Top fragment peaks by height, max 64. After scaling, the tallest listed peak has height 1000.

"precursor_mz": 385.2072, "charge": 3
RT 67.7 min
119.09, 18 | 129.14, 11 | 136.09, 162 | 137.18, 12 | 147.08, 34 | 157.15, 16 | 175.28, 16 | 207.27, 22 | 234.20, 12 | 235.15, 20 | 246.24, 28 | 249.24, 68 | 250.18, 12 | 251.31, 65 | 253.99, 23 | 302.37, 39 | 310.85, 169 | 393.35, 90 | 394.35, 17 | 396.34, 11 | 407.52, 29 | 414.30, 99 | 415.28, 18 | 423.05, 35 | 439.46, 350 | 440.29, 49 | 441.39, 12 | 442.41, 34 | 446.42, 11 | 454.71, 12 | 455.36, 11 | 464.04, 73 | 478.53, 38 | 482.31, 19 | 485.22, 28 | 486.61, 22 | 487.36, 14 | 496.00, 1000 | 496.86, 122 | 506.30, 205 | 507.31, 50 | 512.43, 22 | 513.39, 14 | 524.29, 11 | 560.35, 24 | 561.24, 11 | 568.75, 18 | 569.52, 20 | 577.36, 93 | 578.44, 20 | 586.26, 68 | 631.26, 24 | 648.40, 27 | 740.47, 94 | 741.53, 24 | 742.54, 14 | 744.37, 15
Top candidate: YLHYALM(+15.99)VK (prob. 99%)
Modifications: oxidation on M7 | Chemical formula: C55H84N12O13S | Calculated monoisotopic mass: 1152.6002 Da | Share of listed intensity explained: 66% | Order not shown by the fragments: Y4-A5
Interpreted peaks: {"136.09": "imm. Y", "147.08": "y1", "246.24": "y2", "249.24": "a2", "393.35": "y3", "394.35": "y3 isotope", "414.30": "b3", "415.28": "b3 isotope", "439.46": "y7(2+)", "496.00": "y8(2+)", "506.30": "y4", "507.31": "y4 isotope", "577.36": "y5 or b4", "648.40": "b5", "740.47": "y6", "741.53": "y6 isotope"}

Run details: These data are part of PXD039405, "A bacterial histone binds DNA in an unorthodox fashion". Sample conditions: organism: Bdellovibrio bacteriovorus; material: cells; extract: sucrose gradient top fraction (soluble cytosolic proteins); method: LTQ Orbitrap Velos, CID, 120 min stepped gradient. Enzyme used for proteolysis: trypsin. The spectra were recorded with CID fragmentation. MS2 resolution: low (0.5 m/z tolerance).